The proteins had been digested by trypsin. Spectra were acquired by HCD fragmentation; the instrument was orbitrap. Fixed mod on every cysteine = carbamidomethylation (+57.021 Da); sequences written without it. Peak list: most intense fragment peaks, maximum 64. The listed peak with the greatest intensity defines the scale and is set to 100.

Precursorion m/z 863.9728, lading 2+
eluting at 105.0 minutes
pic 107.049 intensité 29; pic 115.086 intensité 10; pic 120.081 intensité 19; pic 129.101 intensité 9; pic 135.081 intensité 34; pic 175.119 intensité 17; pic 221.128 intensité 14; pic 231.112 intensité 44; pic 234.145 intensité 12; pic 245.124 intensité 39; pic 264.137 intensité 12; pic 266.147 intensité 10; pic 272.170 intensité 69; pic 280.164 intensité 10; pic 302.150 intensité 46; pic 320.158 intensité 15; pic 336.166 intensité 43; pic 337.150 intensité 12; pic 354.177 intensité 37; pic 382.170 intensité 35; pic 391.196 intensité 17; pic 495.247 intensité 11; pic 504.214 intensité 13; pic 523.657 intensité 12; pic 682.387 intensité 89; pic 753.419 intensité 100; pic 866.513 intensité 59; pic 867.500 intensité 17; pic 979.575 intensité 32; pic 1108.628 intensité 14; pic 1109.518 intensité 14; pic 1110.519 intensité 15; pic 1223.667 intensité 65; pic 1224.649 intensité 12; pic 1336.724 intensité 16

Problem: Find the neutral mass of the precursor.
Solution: Computed: 1725.931 Da. Method: (m/z − 1.00728) × 2.

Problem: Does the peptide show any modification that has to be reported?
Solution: No, none to report.

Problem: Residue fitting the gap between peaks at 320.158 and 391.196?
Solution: The spacing comes out at 71.038. That corresponds to alanine (A), residue mass 71.037.

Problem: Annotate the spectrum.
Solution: y1 +R 175.12 | y2 +P 272.17 | y6 682.39 | y7 +A 753.42 | y8 +L 866.51 | y9 +L 979.58 | y10 +E 1108.63 | y11 +D 1223.67 | y12 +L 1336.72 | b3 +FTA 320.16 | b4 +A 391.20 | b2-H2O 231.11 | b3-H2O 302.15 | a2 221.13 | imm(F) 120.08

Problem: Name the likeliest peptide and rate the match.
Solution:
- FTAALDELLAPLAEPR	99%

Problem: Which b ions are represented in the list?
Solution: b3 and b4.

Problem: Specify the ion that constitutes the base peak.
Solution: The m/z 753.419 peak is y7, meaning the last 7 residues (APLAEPR), charge 1+.

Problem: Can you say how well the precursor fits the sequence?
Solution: The expected m/z is 863.9723, making the error +0.5 ppm.

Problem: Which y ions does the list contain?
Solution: y1, y2, y6, y7, y8, y9, y10, y11 and y12.